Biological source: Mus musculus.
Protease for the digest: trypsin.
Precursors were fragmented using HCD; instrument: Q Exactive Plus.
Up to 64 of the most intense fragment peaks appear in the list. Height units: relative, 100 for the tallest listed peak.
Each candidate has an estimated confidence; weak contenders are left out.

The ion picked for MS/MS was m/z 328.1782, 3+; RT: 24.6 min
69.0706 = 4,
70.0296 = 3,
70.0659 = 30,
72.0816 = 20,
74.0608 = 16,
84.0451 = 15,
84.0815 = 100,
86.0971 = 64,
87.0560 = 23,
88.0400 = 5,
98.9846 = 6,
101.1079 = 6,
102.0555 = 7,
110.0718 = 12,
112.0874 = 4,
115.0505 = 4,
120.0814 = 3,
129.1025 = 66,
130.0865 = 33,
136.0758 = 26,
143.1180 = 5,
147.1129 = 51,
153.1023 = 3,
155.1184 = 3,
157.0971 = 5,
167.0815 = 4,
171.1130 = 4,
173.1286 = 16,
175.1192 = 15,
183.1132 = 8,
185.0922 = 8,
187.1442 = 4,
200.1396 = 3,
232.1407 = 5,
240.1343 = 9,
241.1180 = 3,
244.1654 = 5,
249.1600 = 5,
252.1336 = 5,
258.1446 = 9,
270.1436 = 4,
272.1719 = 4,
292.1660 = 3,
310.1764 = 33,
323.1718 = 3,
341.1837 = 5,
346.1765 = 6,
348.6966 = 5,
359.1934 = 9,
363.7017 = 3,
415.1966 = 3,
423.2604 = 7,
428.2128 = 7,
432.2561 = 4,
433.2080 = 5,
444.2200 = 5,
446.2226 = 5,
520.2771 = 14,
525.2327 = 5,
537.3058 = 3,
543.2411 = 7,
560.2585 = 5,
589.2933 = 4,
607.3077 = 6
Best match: KETSNLYK - near certain, 99%
Monoisotopic mass: 981.5131 Da; Mass error: -0.3 ppm; Cleavages seen: 6 of 7; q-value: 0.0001; Protein: Protein NipSnap homolog 1 (Nipsnap1, O55125); Protein positions: 66-73; Protein's organism: Mus musculus; Residues the ladder does not order: K1-E2
Fragment annotation:
- K-17 immonium, 84.08
- y1-18, 129.10
- L/I immonium, 86.10
- y1, 147.11
- y1-17, 130.09
- y2, 310.18
- Y immonium, 136.08
- N immonium, 87.06
- y1^2, 74.06
- E-18 immonium, 84.05
- y4-17, 520.28
- b2-18, 240.13
- b3, 359.19
- b2, 258.14
- E immonium, 102.06
- y3, 423.26
- b4-18, 428.21
- b5-17, 543.24
- y5-17, 607.31
- a1, 101.11
- b4, 446.22
- b3-18, 341.18
- b2-17, 241.12
- y2-18, 292.17
- y4, 537.31